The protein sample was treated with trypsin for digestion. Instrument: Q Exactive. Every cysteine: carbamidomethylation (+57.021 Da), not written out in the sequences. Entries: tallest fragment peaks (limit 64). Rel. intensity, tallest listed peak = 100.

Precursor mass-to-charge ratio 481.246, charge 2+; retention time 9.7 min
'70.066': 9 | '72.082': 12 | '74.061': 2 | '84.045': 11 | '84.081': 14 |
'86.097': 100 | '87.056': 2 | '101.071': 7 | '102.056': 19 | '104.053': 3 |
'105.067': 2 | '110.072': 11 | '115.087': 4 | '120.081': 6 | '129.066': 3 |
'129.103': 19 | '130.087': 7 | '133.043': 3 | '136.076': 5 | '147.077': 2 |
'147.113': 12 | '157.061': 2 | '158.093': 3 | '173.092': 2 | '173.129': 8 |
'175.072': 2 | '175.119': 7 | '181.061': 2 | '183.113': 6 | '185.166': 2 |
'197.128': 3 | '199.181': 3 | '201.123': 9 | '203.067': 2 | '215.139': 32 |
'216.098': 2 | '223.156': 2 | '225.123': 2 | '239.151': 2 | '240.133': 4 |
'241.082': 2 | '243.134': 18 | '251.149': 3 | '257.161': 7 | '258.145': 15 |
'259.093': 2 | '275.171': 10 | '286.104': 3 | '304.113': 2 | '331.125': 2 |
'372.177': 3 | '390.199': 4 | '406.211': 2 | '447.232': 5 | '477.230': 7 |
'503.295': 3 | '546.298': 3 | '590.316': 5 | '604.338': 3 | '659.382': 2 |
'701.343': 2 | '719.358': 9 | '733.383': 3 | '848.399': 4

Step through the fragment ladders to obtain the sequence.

Since the precursor at m/z 481.246 has charge 2+, its neutral mass is 960.477 Da.

The y series is read from the C-terminus and starts from water plus a proton (19.018):
y1 147.113: +128.095 = K
y2 275.171: +128.058 = Q
y3 390.199: +115.028 = D
y4 477.230: +87.031 = S
y5 590.316: +113.086 = L/I
y6 719.358: +129.042 = E
y7 848.399: +129.041 = E
Gap from the last y ion to MH+: 113.09 = L/I

Here is the b series, read from the N-terminus and starting from a proton (1.007):
b2 243.134: +242.127 = tentatively E + L/I, or K + N, order unknown
b3 372.177: +129.043 = E

Matched peptide: LEELSDQK. Calculated mass: 960.476 Da. Caveat: nothing in these steps tells L from I.

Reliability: firm
Explained peaks: 147.11 is y1; 275.17 is y2; 390.20 is y3; 477.23 is y4; 590.32 is y5; 719.36 is y6; 848.40 is y7; 243.13 is b2; 372.18 is b3; 129.10 is y1-H2O; 130.09 is y1-NH3; 257.16 is y2-H2O; 258.15 is y2-NH3; 701.34 is y6-H2O; 225.12 is b2-H2O; 215.14 is a2; 173.13 is internal LS-CO; 175.07 is internal SD-CO; 183.11 is internal LS-H2O; 201.12 is internal LS; 203.07 is internal SD; 241.08 is internal EE-H2O; 259.09 is internal EE; 331.13 is internal SDQ; 84.05 is immonium E-H2O; 84.08 is immonium K-NH3; 86.10 is immonium L/I; 101.07 is immonium Q; 102.06 is immonium E